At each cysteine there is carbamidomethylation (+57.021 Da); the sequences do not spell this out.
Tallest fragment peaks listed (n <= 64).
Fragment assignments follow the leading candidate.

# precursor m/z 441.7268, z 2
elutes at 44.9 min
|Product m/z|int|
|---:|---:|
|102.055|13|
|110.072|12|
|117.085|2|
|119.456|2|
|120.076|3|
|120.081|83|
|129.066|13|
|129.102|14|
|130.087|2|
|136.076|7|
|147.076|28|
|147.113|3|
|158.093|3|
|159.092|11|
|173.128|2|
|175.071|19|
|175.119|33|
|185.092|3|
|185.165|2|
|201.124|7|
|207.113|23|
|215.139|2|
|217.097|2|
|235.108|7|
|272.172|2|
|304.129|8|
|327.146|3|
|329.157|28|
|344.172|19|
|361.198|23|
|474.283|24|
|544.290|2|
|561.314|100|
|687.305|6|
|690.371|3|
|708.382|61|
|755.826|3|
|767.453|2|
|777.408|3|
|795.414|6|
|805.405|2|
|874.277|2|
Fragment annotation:
- y1+ +R, 175.12
- y2+ +W, 361.20
- y3+ +I, 474.28
- y4+ +S, 561.31
- y5+ +F, 708.38
- y6+ +S, 795.41
- b2+ +SS, 175.07
- y1-NH3+, 158.09
- y2-NH3+, 344.17
- y4-NH3+, 544.29
- y5-H2O+, 690.37
- y6-H2O+, 777.41
- b3-H2O+, 304.13
- a2+, 147.08
- internal-SI-CO, 173.13
- internal-SI, 201.12
- internal-SF-CO, 207.11
- internal-SF-H2O, 217.10
- internal-SF, 235.11
- imm. F, 120.08
- imm. W, 159.09
Candidate peptides:
1. SSFSIWR	firm
Mods: none
Elemental formula: C41H59N11O11
Monoisotopic mass: 881.4396 Da
Error: -0.6 ppm
Explained intensity: 79%
Cleavages seen: 6 of 6
Precursor neutral mass: 881.439 Da
Residues whose order the peaks leave open: none

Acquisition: Sample details: material: SDS-PAGE gel band of immunoprecipitate; treatment: immunoprecipitation with monoclonal antibody; extract: antibody pull-down, in-gel digest. Proteins were cut into peptides with trypsin. Precursor fragmentation: HCD.